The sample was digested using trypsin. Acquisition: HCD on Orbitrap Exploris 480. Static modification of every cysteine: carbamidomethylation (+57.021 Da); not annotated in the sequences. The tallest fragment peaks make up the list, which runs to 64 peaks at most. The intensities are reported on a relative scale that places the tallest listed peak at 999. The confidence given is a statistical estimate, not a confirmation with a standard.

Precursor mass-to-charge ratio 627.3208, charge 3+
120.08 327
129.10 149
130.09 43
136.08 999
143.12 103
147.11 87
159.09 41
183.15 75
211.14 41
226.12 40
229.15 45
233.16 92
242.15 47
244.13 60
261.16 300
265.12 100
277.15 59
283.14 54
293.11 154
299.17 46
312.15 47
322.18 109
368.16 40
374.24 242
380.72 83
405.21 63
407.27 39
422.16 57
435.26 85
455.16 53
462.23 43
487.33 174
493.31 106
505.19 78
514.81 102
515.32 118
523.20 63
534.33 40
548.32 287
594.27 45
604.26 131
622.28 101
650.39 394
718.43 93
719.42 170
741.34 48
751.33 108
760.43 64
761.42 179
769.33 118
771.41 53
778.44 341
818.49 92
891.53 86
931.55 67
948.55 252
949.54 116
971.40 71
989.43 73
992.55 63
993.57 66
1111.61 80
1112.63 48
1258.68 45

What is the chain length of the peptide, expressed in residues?
Peptide length = 15 residues.

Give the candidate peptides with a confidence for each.
1) YEETVFYGLQYILNK 99%

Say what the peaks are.
immonium F (120.08), y1-H2O (129.10), y1-NH3 (130.09), immonium Y (136.08), y1 (147.11), int(LQ) (242.15), y2-NH3 (244.13), y2 (261.16), a2 (265.12), int(YI) (277.15), b2 (293.11), int(GLQ) (299.17), int(FYG) (368.16), y3 (374.24), int(LQY) (405.21), b3 (422.16), int(YGLQ) (462.23), y4 (487.33), b4-H2O (505.19), b4 (523.20), a5 (594.27), b5-H2O (604.26), b5 (622.28), y5 (650.39), a6 (741.34), b6-H2O (751.33), y6-NH3 (761.42), b6 (769.33), y6 (778.44), y7 (891.53), y8 (948.55), b8-H2O (971.40), b8 (989.43), y9 (1111.61), y10 (1258.68)

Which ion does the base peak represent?
It is immonium Y at m/z 136.08: the immonium ion of tyrosine.

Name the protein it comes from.
Nicotinamide phosphoribosyltransferase (NAMPT, P43490), residues 54 to 68.

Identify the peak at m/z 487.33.
What appears at m/z 487.33 is y4, namely the last 4 residues (ILNK), charge 1+.

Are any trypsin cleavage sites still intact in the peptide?
None were missed.